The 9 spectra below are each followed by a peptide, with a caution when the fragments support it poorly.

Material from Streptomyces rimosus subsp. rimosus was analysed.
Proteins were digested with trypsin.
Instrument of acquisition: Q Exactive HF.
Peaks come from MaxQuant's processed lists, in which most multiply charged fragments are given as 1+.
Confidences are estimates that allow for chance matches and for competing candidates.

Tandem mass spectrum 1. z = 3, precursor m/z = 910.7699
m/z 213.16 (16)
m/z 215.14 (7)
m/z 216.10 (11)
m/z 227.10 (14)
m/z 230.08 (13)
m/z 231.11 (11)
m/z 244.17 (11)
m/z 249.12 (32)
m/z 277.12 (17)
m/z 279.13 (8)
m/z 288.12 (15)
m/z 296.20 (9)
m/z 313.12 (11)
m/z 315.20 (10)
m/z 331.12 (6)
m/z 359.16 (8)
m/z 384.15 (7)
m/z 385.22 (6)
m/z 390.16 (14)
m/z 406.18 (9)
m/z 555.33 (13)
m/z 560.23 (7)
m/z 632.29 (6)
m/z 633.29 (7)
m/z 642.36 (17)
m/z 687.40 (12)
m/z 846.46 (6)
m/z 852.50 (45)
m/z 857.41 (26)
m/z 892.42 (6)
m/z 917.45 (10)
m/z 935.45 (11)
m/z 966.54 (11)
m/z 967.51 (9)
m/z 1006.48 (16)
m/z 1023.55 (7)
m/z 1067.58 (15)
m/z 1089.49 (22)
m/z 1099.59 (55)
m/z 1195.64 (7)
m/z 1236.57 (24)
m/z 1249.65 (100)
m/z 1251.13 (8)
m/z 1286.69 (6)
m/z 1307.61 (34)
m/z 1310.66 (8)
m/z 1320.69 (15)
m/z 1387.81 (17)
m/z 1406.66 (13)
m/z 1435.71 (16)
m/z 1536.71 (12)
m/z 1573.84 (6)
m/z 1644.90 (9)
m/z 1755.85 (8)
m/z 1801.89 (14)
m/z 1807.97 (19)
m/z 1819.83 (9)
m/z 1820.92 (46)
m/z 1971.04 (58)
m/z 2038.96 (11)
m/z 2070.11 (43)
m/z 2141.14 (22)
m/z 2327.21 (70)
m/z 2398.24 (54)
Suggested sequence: EFFGTSQLSQFM[Oxidation]DQTNPLSGLTHK isolated at M+1
Est. probability: 90%
Modifications: oxidation on M12; Elemental formula: C120H181N31O40S; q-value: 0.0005
Identified fragments: 852.50 y(8), 249.12 a(2), 277.12 b(2), 642.36 y(6), 1067.58 y(10), 1801.89 y(16)-H2O, 555.33 y(5), 966.54 y(9), 1819.83 y(16), 406.18 b(3)-H2O, 1310.66 y(12), 1195.64 y(11), 385.22 y(3), 892.42 b(8)-H2O

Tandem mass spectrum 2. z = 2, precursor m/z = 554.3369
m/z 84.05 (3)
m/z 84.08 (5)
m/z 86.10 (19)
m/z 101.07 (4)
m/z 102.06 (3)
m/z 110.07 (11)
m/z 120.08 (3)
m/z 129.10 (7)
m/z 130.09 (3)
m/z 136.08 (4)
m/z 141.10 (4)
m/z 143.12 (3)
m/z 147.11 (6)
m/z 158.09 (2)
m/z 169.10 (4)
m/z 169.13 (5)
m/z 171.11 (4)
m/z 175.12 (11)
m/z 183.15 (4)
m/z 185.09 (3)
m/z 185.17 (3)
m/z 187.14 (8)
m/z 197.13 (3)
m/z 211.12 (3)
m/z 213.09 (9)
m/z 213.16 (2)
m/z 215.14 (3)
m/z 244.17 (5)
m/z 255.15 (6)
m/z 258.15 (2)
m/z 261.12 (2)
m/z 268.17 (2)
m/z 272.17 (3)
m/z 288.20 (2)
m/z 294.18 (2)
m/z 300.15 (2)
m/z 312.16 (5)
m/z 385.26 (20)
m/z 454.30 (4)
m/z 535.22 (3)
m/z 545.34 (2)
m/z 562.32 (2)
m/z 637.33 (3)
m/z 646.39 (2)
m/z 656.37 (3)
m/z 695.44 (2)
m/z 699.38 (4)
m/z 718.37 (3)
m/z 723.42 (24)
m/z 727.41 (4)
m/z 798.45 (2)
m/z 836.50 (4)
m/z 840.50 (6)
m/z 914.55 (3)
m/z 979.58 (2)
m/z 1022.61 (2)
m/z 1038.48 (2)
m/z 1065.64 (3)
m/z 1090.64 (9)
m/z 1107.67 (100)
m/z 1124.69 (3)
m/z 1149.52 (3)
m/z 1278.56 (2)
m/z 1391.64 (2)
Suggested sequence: VAELAAVPLPK
Est. probability: 65%
Identified fragments: 86.10 imm(L/I), 129.10 y(1)-H2O, 147.11 y(1), 84.08 imm(K-NH3), 244.17 y(2), 171.11 b(2), 454.30 y(4), 130.09 y(1)-NH3, 84.05 imm(E-H2O), 143.12 a(2), 102.06 imm(E), 545.34 prec-H2O^2, 300.15 b(3), 695.44 y(7)

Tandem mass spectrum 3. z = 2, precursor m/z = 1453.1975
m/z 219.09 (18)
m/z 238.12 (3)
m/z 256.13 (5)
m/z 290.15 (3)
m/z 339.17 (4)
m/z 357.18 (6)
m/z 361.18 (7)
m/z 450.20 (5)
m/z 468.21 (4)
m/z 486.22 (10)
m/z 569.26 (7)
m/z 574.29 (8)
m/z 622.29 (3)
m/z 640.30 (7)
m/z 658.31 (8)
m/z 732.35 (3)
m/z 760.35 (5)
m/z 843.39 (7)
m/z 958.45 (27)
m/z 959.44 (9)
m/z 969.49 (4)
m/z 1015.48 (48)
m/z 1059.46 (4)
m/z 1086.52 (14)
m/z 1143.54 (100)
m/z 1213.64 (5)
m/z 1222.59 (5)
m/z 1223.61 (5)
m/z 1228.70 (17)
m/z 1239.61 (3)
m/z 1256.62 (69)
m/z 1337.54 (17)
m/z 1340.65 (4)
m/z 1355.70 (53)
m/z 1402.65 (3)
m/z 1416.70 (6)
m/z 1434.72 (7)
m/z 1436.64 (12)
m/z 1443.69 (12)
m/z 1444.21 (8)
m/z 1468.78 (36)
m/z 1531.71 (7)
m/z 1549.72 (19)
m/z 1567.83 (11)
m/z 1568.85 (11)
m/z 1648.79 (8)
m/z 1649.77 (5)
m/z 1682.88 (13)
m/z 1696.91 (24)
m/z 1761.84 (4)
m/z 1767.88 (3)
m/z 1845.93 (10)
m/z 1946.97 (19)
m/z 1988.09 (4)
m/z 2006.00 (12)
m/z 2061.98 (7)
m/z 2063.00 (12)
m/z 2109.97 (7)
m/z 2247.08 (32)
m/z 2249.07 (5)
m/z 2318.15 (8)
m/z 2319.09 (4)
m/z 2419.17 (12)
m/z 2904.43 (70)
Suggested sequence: PGTTETAGQDTYDVIVLGAGPTGENVADR isolated at M+1
Est. probability: 99%
Modifications: none; Elemental formula: C122H194N34O48; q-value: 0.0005
Identified fragments: 1143.54 y(12), 1256.62 y(13), 1355.70 y(14), 1015.48 y(10), 1468.78 y(15), 2247.08 y(22), 958.45 y(9), 1549.72 b(15), 1946.97 b(20), 1337.54 b(13), 1086.52 y(11), 1682.88 y(17), 1436.64 b(14), 2063.00 y(20) M+1, 2419.17 y(24), 1443.69 prec-H2O^2, 1567.83 y(16), 486.22 b(5), 1845.93 y(18), 2318.15 y(23), 1648.79 b(16), 658.31 b(7), 574.29 y(5), 1531.71 b(15)-H2O, 2061.98 y(20), 843.39 b(9), 569.26 b(6)-H2O, 640.30 b(7)-H2O, 361.18 y(3), 357.18 b(4), 256.13 b(3), 760.35 y(7), 1059.46 b(11), 339.17 b(4)-H2O, 468.21 b(5)-H2O, 1761.84 b(17), 238.12 b(3)-H2O, 1239.61 y(13)-NH3, 290.15 y(2)

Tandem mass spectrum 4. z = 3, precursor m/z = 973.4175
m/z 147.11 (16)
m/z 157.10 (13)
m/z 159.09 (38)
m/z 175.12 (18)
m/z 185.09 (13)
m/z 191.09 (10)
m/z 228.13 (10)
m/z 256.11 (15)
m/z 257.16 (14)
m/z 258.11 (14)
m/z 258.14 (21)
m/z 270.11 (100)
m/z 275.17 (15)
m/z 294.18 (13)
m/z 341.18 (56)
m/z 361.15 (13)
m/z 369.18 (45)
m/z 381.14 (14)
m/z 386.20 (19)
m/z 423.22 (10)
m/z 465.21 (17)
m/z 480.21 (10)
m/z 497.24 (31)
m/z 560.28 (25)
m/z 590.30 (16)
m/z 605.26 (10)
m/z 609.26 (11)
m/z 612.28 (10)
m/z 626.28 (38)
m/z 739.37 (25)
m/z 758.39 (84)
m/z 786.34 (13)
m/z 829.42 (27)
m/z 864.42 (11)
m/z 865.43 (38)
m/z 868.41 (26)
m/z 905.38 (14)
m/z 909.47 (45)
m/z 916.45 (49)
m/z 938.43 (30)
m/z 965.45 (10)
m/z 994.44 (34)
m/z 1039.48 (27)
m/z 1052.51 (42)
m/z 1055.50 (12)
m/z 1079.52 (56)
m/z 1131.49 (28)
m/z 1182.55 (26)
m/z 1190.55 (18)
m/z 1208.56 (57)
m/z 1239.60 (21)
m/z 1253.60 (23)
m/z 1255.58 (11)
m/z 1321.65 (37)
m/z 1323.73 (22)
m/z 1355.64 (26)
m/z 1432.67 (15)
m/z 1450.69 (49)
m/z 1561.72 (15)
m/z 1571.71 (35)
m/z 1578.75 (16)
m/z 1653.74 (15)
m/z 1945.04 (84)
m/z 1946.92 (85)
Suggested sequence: SPSFADHYTQTAM[Oxidation]FWHSMADWEQK isolated at M+1
Est. probability: 85%
Modifications: oxidation on M13; Elemental formula: C131H177N33O40S2; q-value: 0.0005
Identified fragments: 159.09 imm(W), 994.44 y(8), 1131.49 y(9), 258.14 y(2)-NH3, 386.20 y(3)-H2O, 147.11 y(1), 590.30 y(4), 275.17 y(2), 905.38 b(8), 257.16 y(2)-H2O, 185.09 b(2), 157.10 a(2), 605.26 b(6)

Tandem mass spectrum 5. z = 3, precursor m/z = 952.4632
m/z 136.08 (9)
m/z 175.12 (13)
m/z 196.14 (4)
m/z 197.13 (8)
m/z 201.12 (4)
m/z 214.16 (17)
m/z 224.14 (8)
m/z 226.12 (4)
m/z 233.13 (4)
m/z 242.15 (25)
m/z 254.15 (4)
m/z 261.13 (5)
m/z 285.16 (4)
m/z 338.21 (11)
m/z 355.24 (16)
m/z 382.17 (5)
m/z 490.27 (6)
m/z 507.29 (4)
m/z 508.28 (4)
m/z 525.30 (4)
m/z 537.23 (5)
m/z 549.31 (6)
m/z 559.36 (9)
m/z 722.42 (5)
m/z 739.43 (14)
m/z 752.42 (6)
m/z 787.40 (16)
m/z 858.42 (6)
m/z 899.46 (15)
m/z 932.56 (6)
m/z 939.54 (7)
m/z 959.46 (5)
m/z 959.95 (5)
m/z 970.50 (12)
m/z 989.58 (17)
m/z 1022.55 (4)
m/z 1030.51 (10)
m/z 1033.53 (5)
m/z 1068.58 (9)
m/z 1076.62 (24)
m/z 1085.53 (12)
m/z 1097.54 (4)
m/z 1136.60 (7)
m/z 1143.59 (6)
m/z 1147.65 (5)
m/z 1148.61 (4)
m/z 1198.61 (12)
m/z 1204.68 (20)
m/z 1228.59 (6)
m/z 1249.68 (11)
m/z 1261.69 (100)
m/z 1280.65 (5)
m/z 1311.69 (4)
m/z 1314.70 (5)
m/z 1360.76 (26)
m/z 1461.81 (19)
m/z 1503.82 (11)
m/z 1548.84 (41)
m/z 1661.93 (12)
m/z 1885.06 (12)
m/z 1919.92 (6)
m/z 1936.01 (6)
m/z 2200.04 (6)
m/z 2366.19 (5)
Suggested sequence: GSGSAQATQ[Deamidated]EALSALEAHIATHGDGFLRG isolated at M+2
Est. probability: 70%
Other possibilities: GSGSAQ[Deamidated]ATQEALSALEAHIATHGDGFLRG isolated at M+2 (prob. 15%)
Identified fragments under the best match: 1030.51 y(10), 858.42 y(8), 1936.01 y(19), 1143.59 y(11), 549.31 y(5), 959.46 y(9), 2366.19 y(23), 1280.65 y(12), 1097.54 y(21)^2

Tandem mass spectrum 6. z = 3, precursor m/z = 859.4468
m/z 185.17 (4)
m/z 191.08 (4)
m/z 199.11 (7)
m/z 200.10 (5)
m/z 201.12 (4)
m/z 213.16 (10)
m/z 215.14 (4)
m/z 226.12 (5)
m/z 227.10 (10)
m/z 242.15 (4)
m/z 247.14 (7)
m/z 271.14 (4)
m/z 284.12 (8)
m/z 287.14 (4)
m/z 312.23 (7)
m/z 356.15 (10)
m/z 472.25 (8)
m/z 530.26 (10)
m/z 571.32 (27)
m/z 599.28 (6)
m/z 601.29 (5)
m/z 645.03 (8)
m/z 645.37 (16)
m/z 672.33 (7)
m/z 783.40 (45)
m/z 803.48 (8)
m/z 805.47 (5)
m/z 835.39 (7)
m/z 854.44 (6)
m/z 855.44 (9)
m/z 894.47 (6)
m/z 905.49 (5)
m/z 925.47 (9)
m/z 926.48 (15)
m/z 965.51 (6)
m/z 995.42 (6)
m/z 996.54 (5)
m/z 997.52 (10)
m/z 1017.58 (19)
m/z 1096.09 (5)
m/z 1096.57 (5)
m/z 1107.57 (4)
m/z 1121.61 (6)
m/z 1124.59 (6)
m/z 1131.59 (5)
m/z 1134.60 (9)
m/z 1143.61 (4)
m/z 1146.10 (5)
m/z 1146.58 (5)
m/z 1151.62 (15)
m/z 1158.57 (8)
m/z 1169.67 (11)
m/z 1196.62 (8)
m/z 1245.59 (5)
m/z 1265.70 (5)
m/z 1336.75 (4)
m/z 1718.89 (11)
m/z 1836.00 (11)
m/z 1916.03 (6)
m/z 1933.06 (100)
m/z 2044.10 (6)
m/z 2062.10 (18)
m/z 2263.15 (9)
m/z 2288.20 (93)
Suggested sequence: SAQPEEPPEELVPRPDLAFPSLR isolated at M+2
Est. probability: 75%
Identified fragments: 1933.06 y(17), 2288.20 y(20), 2062.10 y(18), 1836.00 y(16), 356.15 int PEE, 803.48 y(7), 1916.03 y(17)-NH3, 2044.10 y(18)-H2O, 805.47 y(14)^2, 1096.09 y(19)^2, 287.14 b(3)

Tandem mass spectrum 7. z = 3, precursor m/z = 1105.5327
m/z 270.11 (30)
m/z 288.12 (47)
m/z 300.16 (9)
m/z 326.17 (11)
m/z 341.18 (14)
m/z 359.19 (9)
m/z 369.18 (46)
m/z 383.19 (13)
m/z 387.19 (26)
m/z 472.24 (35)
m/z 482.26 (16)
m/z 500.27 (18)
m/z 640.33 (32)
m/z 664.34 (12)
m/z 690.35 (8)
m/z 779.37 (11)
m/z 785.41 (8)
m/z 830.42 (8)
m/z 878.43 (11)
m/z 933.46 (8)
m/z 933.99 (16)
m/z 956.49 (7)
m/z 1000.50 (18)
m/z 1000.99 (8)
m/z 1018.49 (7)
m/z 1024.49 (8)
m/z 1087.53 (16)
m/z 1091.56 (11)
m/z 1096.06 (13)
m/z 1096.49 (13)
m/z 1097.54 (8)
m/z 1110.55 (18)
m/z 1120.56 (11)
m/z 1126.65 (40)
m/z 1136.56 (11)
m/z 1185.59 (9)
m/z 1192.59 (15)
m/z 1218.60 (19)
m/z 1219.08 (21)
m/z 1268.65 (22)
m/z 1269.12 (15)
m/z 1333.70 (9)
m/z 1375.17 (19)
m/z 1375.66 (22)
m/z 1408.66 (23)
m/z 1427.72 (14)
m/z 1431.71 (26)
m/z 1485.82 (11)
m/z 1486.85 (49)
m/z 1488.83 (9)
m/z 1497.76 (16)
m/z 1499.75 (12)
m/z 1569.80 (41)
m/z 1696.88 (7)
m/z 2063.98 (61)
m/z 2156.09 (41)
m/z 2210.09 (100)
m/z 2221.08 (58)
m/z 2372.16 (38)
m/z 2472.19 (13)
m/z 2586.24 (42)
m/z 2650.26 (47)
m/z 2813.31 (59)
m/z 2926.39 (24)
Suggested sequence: ADTVLYDVTDGVGTITLNRPDAMNAM[Oxidation]NTEAK isolated at M+2
Est. probability: 55%
Other possibilities: ADTVLYDVTDGVGTITLNRPDAM[Oxidation]NAMNTEAK isolated at M+2 (prob. 35%)
Too few site-determining ions to place the modification firmly.
Identified fragments under the best match: 2063.98 y(19), 2813.31 y(26), 288.12 b(3), 2650.26 y(25), 369.18 b(4)-H2O, 2586.24 b(25)-H2O, 2156.09 y(21)-CH4SO, 2372.16 y(23)-CH4SO, 270.11 b(3)-H2O, 387.19 b(4), 2926.39 y(27), 1218.60 y(23)^2, 500.27 b(5), 1110.55 y(21)^2, 482.26 b(5)-H2O, 1096.49 y(10), 359.19 a(4)

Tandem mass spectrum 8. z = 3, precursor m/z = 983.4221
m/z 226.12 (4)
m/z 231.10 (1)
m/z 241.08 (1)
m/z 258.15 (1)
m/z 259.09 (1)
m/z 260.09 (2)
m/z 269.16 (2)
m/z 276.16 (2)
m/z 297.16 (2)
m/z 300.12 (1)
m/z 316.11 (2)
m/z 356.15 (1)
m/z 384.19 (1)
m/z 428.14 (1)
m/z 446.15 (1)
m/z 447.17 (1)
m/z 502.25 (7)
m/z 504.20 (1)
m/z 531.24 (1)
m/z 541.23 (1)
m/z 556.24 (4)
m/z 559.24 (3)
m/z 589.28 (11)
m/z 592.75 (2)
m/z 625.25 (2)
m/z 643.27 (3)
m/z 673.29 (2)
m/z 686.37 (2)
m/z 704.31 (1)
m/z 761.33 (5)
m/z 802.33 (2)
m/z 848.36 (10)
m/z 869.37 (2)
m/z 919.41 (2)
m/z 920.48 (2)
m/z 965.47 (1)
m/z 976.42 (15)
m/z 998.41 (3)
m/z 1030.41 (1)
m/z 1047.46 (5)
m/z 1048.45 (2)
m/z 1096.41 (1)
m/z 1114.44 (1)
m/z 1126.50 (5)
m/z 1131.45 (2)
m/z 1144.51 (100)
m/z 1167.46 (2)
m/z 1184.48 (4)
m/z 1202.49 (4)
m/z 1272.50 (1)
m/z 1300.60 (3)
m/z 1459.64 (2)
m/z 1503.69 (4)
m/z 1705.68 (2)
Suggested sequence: ADSGDLNENNTASTEEGVPAGASGDSPEEK
Est. probability: 99%
Modifications: none; Elemental formula: C116H182N34O56; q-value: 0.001
Identified fragments: 1144.51 y(12), 976.42 y(10), 589.28 y(5), 848.36 y(8), 502.25 y(4), 1047.46 y(11), 761.33 y(7), 1126.50 y(12)-H2O, 1202.49 b(12), 1184.48 b(12)-H2O, 226.12 int PAG, 559.24 b(6), 1300.60 y(14), 802.33 b(8), 316.11 int EEG, 297.16 int PAGA, 1131.45 b(11), 276.16 y(2), 1705.68 b(17), 673.29 b(7), 919.41 y(9), 260.09 int DSG, 259.09 int EE, 231.10 int TE, 704.31 y(6), 1030.41 b(10), 446.15 b(5), 1114.44 b(11)-NH3, 384.19 int PAGAS, 1272.50 b(13)-NH3, 356.15 int PEE, 541.23 b(6)-H2O, 241.08 int EE-H2O, 300.12 int DSP, 258.15 y(2)-H2O, 447.17 int STEE, 531.24 a(6), 428.14 b(5)-H2O

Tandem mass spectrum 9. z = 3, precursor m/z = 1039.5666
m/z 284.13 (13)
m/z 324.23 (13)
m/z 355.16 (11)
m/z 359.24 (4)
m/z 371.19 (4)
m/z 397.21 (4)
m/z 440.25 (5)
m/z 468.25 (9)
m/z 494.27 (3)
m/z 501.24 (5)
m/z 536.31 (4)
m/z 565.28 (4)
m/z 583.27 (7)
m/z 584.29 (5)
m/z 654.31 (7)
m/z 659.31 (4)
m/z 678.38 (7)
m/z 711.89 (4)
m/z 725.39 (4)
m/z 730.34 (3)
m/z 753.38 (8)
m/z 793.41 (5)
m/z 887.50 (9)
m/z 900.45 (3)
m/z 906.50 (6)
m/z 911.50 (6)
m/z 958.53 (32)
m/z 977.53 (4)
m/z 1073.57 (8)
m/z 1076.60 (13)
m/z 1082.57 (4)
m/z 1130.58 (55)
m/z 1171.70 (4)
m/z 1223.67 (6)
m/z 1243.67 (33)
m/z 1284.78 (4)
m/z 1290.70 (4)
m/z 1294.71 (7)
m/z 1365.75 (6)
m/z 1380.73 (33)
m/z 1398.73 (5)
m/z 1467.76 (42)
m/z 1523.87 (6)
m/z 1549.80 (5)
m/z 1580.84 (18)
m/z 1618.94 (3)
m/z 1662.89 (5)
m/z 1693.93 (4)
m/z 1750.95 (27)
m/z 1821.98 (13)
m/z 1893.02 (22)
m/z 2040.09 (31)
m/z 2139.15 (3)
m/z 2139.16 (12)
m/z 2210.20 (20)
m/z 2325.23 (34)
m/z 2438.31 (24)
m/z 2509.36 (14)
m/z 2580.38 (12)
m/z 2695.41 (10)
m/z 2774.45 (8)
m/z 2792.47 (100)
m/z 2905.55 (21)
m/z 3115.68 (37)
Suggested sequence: LPLPDAALDAVFAAGLLSHLGDAGTGLAELAR isolated at M+1
Est. probability: 99%
Modifications: none; Elemental formula: C140H227N37O43; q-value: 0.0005
Identified fragments: 2792.47 y(29), 1130.58 y(12), 1467.76 y(15), 3115.68 prec, 2325.23 y(24), 1380.73 y(14), 1243.67 y(13), 958.53 y(10), 2040.09 y(21), 1750.95 y(18), 2438.31 y(25), 1893.02 y(20), 2905.55 y(30), 2210.20 y(23), 1580.84 y(16), 2509.36 y(26), 1821.98 y(19), 284.13 int PDA, 1076.60 b(11), 324.23 b(3), 2580.38 y(27), 2139.16 y(22), 355.16 int PDAA, 2695.41 y(28), 468.25 int PDAAL, 887.50 y(9), 1073.57 y(11), 2774.45 y(29)-H2O, 1294.71 b(13), 583.27 int PDAALD, 678.38 b(7), 906.50 b(9), 1365.75 b(14), 1223.67 b(12), 911.50 y(19)^2, 1290.70 y(27)^2, 977.53 b(10), 397.21 int LPDA, 359.24 y(3), 1693.93 y(17), 371.19 int DAAL, 536.31 b(5), 494.27 int PLPDA